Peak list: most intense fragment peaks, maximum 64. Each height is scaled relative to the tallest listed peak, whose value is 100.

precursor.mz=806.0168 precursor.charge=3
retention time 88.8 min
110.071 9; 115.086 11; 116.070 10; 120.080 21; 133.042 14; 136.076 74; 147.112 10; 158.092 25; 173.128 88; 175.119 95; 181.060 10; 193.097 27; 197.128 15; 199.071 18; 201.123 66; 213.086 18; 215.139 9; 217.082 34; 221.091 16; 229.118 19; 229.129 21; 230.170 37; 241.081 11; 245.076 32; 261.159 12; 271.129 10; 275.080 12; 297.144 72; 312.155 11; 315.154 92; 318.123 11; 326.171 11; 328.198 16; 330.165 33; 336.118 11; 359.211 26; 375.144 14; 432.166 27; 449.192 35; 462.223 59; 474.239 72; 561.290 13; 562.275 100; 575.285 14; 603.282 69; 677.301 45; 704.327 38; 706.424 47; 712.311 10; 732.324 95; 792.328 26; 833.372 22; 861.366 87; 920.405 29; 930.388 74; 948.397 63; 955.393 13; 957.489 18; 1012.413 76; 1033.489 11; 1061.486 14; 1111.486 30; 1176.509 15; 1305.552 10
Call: (+229.16)-EDEEESLN(+0.98)EVGYDDIGGC(+57.02)R
Match probability: 0.98
Modifications: a TMT 6/10/11-plex tag on the N-terminus, deamidation on N8 and carbamidomethylation on C18; Calculated monoisotopic mass: 2415.0223 Da; Mass error: +2.6 ppm; Share of listed intensity explained: 76%; Bonds covered: 16 of 18; Species: Homo sapiens; Observed mass: 2415.029 Da; Order taken from the database: G16-C18
Marked peaks: C(cam) immonium = 133.04; Y immonium = 136.08; y1-NH3 = 158.09; SL-CO internal = 173.13; y1 = 175.12; GY-CO internal = 193.10; ES-H2O internal = 199.07; SL internal = 201.12; ES internal = 217.08; GY internal = 221.09; LN(+0.98) internal = 229.12; cleaved tag = 230.17; DE internal = 245.08; GGC(+57.02) internal = 275.08; ESL-H2O internal = 312.16; y2-NH3 = 318.12; ESL internal = 330.17; GYD internal = 336.12; b1 = 359.21; y3-NH3 = 375.14; y4-NH3 = 432.17; y4 = 449.19; b2 = 474.24; y5 = 562.28; a3 = 575.29; b3 = 603.28; y6 = 677.30; a4 = 704.33; b4 = 732.32; y7 = 792.33; a5 = 833.37; b5 = 861.37; a6 = 920.41; b6-H2O = 930.39; b6 = 948.40; y8 = 955.39; y9 = 1012.41; a7 = 1033.49; b7 = 1061.49; y10 = 1111.49; b8 = 1176.51; b9 = 1305.55

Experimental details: The biological material was derived from Homo sapiens. Sample details: strain: KKU-100; material: biliary tract cancer cells; extract: whole proteome. For digestion, trypsin was used. Spectra were acquired on Q Exactive.